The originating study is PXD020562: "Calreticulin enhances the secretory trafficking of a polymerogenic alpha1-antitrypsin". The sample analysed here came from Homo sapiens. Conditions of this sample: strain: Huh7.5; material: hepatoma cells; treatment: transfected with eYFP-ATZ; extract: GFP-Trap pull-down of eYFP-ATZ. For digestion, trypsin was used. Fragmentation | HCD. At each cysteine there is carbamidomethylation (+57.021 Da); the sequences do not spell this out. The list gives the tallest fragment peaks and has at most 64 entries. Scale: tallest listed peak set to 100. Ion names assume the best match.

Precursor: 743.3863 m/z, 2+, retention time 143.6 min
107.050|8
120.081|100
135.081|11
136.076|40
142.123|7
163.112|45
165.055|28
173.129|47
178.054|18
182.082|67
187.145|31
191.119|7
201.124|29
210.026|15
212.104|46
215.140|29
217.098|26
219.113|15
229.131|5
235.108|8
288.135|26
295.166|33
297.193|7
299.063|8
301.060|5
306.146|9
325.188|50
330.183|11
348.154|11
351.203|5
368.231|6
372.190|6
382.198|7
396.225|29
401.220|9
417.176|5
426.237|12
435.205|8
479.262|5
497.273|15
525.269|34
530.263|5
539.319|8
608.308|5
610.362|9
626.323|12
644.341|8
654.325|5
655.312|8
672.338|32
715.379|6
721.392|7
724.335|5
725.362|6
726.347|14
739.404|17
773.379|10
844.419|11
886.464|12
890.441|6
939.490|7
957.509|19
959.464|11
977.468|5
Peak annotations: 182.082 (y1 +Y), 295.166 (y2 +L), 382.198 (y3 +S), 215.140 (b2 +IT), 426.237 (b4 +PN), 539.319 (b5 +L), 610.362 (b6 +A), 739.404 (b7 +E), 886.464 (b8 +F), 957.509 (b9 +A), 721.392 (b7-H2O), 939.490 (b9-H2O), 187.145 (a2), 288.135 (AFS-H2O internal), 306.146 (AFS internal), 325.188 (PNL internal), 348.154 (AEF internal), 396.225 (PNLA internal), 525.269 (PNLAE internal), 672.338 (PNLAEF internal), 120.081 (Imm-F), 136.076 (Imm-Y)
Call: ITPNLAEFAFSLY [near certain, 99%]
Modified residues: none
Elemental formula: C72H104N14O20
Theoretical neutral mass: 1484.7551 Da
Precursor error: +2.0 ppm
From protein: Alpha-1-antitrypsin (SERPINA1, P01009)
Species: Homo sapiens